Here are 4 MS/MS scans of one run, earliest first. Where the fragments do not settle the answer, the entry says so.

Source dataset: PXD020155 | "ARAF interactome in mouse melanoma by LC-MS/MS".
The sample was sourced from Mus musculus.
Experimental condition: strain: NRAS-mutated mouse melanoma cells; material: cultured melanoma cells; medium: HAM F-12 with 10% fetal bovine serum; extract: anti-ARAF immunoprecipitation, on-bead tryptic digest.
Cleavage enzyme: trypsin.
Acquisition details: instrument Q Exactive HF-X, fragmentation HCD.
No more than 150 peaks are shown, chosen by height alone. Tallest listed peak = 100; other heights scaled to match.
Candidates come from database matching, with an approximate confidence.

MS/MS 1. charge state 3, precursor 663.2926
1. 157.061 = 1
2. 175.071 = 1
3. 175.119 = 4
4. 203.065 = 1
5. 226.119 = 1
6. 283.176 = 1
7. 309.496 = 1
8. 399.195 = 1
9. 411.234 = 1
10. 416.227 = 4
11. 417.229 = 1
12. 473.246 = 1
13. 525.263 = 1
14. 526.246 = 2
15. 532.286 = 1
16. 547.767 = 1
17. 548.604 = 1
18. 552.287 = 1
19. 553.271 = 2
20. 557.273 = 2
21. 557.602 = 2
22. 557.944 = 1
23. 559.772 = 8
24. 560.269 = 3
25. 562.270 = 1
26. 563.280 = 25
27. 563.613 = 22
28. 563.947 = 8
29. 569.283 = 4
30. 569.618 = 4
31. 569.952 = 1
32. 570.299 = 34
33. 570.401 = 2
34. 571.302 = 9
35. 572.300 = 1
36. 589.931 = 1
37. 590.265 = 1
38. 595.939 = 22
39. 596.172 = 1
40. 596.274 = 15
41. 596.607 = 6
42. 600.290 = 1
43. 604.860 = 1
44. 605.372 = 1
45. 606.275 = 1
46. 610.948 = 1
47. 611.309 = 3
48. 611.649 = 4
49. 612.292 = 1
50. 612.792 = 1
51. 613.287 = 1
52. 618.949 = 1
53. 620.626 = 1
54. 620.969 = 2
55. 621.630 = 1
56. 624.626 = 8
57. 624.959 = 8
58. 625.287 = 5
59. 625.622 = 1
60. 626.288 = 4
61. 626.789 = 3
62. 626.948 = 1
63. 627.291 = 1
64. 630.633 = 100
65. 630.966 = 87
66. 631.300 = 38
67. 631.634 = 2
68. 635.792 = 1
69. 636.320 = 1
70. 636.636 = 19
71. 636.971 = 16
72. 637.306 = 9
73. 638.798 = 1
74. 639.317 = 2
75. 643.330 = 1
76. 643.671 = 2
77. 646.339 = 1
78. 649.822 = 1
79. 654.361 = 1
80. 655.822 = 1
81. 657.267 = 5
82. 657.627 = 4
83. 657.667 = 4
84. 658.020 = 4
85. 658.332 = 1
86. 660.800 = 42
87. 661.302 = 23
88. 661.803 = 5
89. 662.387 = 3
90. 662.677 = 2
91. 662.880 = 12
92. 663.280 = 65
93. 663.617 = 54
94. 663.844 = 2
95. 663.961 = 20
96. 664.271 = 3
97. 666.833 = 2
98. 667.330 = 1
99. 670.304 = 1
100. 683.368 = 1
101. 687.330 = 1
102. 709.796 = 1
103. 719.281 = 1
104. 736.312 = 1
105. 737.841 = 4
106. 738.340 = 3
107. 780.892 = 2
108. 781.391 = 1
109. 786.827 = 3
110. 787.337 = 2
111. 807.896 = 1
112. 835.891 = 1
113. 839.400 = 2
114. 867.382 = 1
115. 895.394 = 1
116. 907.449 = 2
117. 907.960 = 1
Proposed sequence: SDGRTSSGFRAES(ph)PGPGSR
Certainty: very high, 98%
Lower-ranked matches: none found
PTMs: phosphorylation on S13 | Chemical formula: C76H123N28O33P | Intensity explained: 52% | Cleavages seen: 8 of 18 | Taxon: Mus musculus
Matched peaks:
175.071  a2
175.119  y1
203.065  b2
399.195  y4-NH3
416.227  y4
417.229  y4 iso1
473.246  y5
526.246  b10++
552.287  y6-H2O
553.271  y6-NH3
570.299  y6
571.302  y6 iso1
572.300  y6 iso2
595.939  y17+++
596.274  y17+++ iso1
596.607  y17+++ iso2
600.290  y12-H3PO4++
630.633  prec-H3PO4+++
630.966  prec-H3PO4+++ iso1
631.300  prec-H3PO4+++ iso2
631.634  prec-H3PO4+++ iso3
639.317  y7-H3PO4
657.627  prec-NH3+++
660.800  b13-H3PO4++
661.302  b13-H3PO4++ iso1
661.803  b13-H3PO4++ iso2
687.330  y14-H3PO4++
709.796  b13++
719.281  y7-H2O
736.312  y14++
737.841  b15-H3PO4++
738.340  b15-H3PO4++ iso1
786.827  b15++
839.400  y9-H3PO4
895.394  b9

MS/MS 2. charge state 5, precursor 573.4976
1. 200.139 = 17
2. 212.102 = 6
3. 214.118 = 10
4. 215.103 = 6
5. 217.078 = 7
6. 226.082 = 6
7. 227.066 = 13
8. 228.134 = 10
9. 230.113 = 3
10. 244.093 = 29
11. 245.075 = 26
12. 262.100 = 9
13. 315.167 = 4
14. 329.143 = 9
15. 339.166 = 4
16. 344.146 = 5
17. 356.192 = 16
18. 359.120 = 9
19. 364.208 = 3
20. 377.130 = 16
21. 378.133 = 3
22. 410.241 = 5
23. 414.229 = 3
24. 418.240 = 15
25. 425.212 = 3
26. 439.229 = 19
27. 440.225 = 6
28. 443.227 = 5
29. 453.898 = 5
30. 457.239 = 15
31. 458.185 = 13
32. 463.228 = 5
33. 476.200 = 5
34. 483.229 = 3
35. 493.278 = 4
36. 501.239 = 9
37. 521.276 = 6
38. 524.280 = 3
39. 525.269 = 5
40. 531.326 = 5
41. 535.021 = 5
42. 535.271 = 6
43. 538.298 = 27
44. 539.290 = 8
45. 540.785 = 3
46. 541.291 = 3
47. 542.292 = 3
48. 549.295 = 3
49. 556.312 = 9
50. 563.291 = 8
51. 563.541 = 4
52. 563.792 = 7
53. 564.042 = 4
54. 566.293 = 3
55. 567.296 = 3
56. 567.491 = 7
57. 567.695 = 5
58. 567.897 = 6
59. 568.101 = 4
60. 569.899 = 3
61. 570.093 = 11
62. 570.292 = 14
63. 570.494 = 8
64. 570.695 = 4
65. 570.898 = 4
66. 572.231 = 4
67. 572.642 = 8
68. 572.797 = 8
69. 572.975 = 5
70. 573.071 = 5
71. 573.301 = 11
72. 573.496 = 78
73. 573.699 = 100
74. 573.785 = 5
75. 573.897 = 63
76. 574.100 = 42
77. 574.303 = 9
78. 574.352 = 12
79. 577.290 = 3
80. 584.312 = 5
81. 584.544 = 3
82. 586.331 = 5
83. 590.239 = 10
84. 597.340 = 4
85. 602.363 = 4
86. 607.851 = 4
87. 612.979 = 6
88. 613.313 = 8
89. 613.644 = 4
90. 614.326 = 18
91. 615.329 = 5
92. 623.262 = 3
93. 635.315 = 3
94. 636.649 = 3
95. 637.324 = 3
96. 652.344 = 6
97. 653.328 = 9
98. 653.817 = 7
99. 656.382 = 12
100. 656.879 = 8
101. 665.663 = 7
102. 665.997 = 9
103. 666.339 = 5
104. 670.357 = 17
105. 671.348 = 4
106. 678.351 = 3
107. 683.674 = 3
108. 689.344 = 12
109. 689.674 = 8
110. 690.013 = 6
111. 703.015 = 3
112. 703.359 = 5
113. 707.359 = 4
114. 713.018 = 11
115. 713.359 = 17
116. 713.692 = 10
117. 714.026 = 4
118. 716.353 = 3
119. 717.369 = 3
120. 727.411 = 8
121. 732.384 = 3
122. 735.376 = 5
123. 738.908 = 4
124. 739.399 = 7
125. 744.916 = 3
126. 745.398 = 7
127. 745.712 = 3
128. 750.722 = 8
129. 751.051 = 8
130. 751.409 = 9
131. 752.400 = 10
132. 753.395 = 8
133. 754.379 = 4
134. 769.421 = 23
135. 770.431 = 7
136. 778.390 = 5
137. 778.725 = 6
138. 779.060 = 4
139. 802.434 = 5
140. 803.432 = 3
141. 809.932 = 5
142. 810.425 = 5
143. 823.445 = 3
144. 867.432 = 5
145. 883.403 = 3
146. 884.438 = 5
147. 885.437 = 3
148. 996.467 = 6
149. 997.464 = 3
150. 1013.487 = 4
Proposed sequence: RGAESILAASAPPQHQERPGAVAIGSVR plus a calcium ion in place of two protons (+37.947 Da), site not determined
Certainty: low, 40%
Lower-ranked matches: none found
Matched peaks:
364.208  b7++
418.240  y4
483.229  b5-H2O
501.239  b5
531.326  y5
569.899  prec-H2O^5
570.093  prec-NH3^5
570.292  prec-NH3^5 iso1
570.494  prec-NH3^5 iso2
570.695  prec-NH3^5 iso3
573.496  prec^5
573.699  prec^5 iso1
573.897  prec^5 iso2
574.100  prec^5 iso3
586.331  a6
602.363  y6
612.979  y17+++
613.313  y17+++ iso1
613.644  y17+++ iso2
614.326  b6
615.329  b6 iso1
636.649  y18+++
665.663  y19+++
665.997  y19+++ iso1
689.344  y13++
713.018  y21+++
713.359  y21+++ iso1
713.692  y21+++ iso2
714.026  y21+++ iso3
727.411  b7
735.376  b15-NH3++
750.722  y22+++
751.051  y22+++ iso1
778.390  b23+++
778.725  b23+++ iso1
779.060  b23+++ iso2

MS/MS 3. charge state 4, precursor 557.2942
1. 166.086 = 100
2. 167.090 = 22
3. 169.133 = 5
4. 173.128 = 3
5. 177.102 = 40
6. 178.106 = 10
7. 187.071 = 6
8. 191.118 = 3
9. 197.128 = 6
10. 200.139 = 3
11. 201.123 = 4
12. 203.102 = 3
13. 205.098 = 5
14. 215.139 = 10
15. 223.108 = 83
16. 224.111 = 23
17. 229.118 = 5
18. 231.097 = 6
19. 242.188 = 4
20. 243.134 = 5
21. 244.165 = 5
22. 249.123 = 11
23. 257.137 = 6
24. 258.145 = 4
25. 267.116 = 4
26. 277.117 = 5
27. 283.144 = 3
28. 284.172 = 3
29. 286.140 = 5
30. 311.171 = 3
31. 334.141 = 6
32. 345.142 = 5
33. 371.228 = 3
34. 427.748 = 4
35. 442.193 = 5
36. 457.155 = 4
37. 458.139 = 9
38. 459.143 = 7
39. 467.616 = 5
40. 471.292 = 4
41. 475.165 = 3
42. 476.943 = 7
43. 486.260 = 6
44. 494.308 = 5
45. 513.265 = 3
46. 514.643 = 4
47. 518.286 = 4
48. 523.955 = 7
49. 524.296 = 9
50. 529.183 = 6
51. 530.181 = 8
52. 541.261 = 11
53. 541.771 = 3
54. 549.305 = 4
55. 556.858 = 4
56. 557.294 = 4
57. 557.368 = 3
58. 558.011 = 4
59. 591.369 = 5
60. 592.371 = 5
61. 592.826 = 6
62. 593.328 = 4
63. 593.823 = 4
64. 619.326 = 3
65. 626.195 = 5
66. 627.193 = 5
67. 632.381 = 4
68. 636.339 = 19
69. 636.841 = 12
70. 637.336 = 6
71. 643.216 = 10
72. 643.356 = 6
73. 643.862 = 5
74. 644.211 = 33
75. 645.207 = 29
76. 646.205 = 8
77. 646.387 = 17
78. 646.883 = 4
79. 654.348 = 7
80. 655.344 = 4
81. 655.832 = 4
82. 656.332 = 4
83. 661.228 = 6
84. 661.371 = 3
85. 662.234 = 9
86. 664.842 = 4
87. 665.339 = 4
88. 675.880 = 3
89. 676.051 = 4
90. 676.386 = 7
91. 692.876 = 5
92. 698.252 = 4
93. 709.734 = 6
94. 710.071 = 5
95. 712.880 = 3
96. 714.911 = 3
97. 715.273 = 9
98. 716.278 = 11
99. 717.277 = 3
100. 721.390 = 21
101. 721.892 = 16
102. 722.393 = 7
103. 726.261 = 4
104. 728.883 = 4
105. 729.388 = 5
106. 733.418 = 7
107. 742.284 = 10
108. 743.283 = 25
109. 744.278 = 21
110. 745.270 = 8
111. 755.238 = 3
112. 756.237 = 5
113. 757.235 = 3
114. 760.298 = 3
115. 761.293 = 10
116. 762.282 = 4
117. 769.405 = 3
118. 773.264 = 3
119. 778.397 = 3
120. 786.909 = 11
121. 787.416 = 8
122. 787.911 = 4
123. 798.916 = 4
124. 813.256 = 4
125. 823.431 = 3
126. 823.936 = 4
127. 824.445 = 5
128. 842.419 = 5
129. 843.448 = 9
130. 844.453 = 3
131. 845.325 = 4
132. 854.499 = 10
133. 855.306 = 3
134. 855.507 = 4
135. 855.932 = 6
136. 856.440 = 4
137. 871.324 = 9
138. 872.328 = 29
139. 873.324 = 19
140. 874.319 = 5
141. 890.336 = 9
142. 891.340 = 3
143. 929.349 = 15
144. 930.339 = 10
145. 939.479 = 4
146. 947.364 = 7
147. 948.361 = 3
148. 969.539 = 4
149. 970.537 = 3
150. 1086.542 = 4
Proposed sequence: TENPVIMGLSSQN(deam)GQLRGPVK
Certainty: moderate, 75%
Lower-ranked matches: none found
Matched peaks:
203.102  a2
231.097  b2
345.142  b3
442.193  b4
513.265  a5
541.261  b5
549.305  y10++
557.294  prec++++
592.826  y11++
593.328  y11++ iso1
636.339  y12++
636.841  y12++ iso1
654.348  b6
692.876  y13++
712.880  y14-NH3++
721.390  y14++
721.892  y14++ iso1
722.393  y14++ iso2
778.397  y15-NH3++
786.909  y15++
787.416  y15++ iso1
787.911  y15++ iso2
842.419  b8
843.448  y16++
969.539  y9
970.537  y9 iso1

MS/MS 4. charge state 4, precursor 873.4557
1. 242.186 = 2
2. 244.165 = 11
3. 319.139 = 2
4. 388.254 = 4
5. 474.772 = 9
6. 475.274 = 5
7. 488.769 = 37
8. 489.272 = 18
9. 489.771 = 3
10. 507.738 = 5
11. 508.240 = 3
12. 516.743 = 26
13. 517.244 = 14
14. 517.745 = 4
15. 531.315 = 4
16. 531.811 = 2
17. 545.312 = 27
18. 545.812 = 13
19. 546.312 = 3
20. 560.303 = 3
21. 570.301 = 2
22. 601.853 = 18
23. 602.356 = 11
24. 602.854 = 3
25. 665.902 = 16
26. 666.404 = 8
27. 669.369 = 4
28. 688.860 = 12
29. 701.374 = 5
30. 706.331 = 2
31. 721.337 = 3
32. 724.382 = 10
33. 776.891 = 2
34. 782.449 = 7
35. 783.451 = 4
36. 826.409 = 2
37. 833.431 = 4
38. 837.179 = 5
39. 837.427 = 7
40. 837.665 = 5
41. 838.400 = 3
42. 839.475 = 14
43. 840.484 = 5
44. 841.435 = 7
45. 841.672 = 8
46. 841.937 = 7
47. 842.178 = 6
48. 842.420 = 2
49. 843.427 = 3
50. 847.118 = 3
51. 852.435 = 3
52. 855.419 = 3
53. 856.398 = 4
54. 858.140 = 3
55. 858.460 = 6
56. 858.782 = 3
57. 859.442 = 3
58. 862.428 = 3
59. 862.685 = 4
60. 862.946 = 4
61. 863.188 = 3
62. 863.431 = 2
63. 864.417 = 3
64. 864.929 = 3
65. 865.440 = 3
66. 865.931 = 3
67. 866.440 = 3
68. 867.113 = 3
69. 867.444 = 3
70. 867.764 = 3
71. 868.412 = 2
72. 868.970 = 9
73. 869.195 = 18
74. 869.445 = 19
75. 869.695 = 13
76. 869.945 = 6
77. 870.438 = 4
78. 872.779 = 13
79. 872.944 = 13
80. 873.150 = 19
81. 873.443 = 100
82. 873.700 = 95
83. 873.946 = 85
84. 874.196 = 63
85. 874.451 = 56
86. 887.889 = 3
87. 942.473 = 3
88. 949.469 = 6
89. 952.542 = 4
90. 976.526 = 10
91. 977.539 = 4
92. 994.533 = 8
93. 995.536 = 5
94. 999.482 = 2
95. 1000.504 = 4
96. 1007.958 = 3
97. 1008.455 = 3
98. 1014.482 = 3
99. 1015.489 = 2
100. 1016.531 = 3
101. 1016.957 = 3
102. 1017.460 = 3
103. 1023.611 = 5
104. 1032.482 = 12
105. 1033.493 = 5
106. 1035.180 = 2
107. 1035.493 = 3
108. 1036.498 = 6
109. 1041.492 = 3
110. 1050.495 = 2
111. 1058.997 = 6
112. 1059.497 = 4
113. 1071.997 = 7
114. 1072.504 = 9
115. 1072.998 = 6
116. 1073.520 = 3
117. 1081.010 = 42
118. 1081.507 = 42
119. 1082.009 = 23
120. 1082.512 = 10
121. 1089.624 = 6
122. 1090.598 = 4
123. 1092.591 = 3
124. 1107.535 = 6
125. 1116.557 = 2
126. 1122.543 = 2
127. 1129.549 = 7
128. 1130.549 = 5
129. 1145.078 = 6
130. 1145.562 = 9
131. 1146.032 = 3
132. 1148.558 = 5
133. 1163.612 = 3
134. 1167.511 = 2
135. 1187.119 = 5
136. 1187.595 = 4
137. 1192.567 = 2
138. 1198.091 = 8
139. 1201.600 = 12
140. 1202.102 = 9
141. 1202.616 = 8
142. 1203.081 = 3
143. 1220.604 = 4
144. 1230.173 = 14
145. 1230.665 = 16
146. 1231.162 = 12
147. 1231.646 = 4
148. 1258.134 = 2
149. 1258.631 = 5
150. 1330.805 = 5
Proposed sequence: RTSPQVLGHILKPGTTESGALSLDPSHIGDLQK + a potassium ion in place of a proton (+37.956 Da) (site open)
Certainty: low, 40%
Lower-ranked matches: none found
Matched peaks:
242.186  int LK
388.254  y3
488.769  b9++
489.272  b9++ iso1
489.771  b9++ iso2
507.738  y9-H2O++
508.240  y9-H2O++ iso1
516.743  y9++
517.244  y9++ iso1
517.745  y9++ iso2
545.312  b10++
545.812  b10++ iso1
546.312  b10++ iso2
570.301  b5
601.853  b11++
602.356  b11++ iso1
602.854  b11++ iso2
665.902  b12++
666.404  b12++ iso1
669.369  b6
782.449  b7
783.451  b7 iso1
838.400  y16++
839.475  b8
840.484  b8 iso1
868.970  prec-H2O++++
869.195  prec-NH3++++
869.445  prec-NH3++++ iso1
869.695  prec-NH3++++ iso2
869.945  prec-NH3++++ iso3
976.526  b9
1014.482  y9-H2O
1015.489  y9-H2O iso1
1032.482  y9
1033.493  y9 iso1
1035.180  b30+++
1071.997  y21-H2O++
1072.504  y21-H2O++ iso1
1072.998  y21-H2O++ iso2
1081.010  y21++
1081.507  y21++ iso1
1082.009  y21++ iso2
1082.512  y21++ iso3
1089.624  b10
1145.078  y22++
1201.600  y23++
1202.102  y23++ iso1
1230.173  b24++
1230.665  b24++ iso1
1231.162  b24++ iso2
1330.805  b12